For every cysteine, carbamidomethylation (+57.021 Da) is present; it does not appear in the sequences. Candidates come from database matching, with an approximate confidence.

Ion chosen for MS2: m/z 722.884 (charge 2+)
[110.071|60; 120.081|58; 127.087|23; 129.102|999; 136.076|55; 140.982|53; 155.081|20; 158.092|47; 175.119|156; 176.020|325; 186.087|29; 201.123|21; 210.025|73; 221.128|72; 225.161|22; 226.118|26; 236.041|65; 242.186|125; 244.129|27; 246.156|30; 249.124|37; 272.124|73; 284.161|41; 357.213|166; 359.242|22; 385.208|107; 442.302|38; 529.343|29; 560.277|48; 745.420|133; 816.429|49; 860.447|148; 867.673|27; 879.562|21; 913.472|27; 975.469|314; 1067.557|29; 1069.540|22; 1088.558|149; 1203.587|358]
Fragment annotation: y_1 175.119, y_3 359.242, y_5 529.343, y_7 745.420, y_8 860.447, y_9 975.469, y_10 1088.558, y_11 1203.587, b_2 242.186, b_3 357.213, y_1-17 158.092, b_2-17 225.161, int. KD 244.129
Likeliest peptide: IKDLN[+0.9840]DSEVAALR
Certainty: confident
Not ruled out: nothing close
Modifications: deamidation on N5
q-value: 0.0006
Order not shown by the fragments: I1-K2, S7-E8, V9-A10, A11-L12

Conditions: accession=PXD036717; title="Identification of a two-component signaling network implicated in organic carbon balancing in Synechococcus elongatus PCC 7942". The sample was sourced from Synechococcus elongatus PCC 7942 = FACHB-805. Cleavage enzyme: trypsin. Data were collected on Q Exactive. Fragment m/z values are singly charged equivalents where a charge could be assigned, and as recorded otherwise.